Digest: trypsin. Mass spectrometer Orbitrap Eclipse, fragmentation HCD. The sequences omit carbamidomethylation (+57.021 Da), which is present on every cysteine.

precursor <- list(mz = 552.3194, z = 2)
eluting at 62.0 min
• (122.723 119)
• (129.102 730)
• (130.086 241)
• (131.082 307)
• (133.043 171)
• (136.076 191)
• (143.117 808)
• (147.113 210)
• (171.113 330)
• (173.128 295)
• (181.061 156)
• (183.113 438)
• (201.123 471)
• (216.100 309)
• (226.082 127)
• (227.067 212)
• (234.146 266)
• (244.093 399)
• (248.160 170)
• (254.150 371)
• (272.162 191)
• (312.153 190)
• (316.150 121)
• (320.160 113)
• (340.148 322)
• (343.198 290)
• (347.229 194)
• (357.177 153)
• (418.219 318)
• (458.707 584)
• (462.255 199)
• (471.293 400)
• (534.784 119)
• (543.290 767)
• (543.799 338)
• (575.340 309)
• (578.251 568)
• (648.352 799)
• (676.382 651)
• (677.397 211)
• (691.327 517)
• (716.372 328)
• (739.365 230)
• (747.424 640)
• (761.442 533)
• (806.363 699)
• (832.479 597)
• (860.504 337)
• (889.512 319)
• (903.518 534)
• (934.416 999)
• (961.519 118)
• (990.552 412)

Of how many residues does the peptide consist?
Number of residues: 11.

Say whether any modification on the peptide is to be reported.
None.

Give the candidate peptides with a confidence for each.
LSAAISEVVSK (secure)

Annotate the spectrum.
129.102 = y1-H2O | 130.086 = y1-NH3 | 147.113 = y1 | 173.128 = a2 | 183.113 = b2-H2O | 201.123 = b2 | 234.146 = y2 | 254.150 = b3-H2O | 272.162 = b3 | 316.150 = internal SEV | 343.198 = b4 | 543.799 = p-NH3^2 | 648.352 = y6 | 761.442 = y7 | 832.479 = y8 | 903.518 = y9 | 990.552 = y10
Apparently also in the isolation window: QDLATLDVTK/2 at m/z 552.30, with 244.093 = b2 | 248.160 = y2 | 347.229 = y3 | 357.177 = b3 | 462.255 = y4 | 575.340 = y5 | 747.424 = y7